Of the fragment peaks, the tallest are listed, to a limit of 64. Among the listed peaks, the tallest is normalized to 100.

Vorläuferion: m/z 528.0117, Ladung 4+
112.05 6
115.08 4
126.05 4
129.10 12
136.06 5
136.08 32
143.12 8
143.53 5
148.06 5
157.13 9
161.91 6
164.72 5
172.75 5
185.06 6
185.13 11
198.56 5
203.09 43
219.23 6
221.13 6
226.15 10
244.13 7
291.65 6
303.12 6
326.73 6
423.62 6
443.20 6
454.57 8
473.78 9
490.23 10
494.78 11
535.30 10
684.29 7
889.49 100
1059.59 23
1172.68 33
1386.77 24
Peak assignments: 535.30 (y5); 889.49 (y8 +PKE); 494.78 (y9++ +V); 1059.59 (y10 +A); 1172.68 (y11 +L); 1386.77 (y13 +DV); 129.10 (y1-H2O); 157.13 (LA-CO internal); 185.13 (LA internal); 226.15 (PK internal); 136.08 (Y immonium)
Suggested sequence: DNGDGTYDVLAVPKEPGPHK
Conf.: fairly confident
Next best: none close
Modifications: none | Calculated mass: 2108.0174 Da | Error: +0.1 ppm | Matched intensity: 59% | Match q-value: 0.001 | Protein match: Calponin-homology (CH) domain-containing protein (A0A913WYH0) | Species: Exaiptasia diaphana | Neutral mass: 2108.018 Da

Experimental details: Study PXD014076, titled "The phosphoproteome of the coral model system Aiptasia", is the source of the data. Sample source (organism): Exaiptasia diaphana. The sample: material: whole anemones; extract: TiO2 phosphopeptide enrichment after high pH fractionation. Proteins were cut into peptides with trypsin. Fragment peaks have been charge-reduced to 1+ wherever their charge could be determined.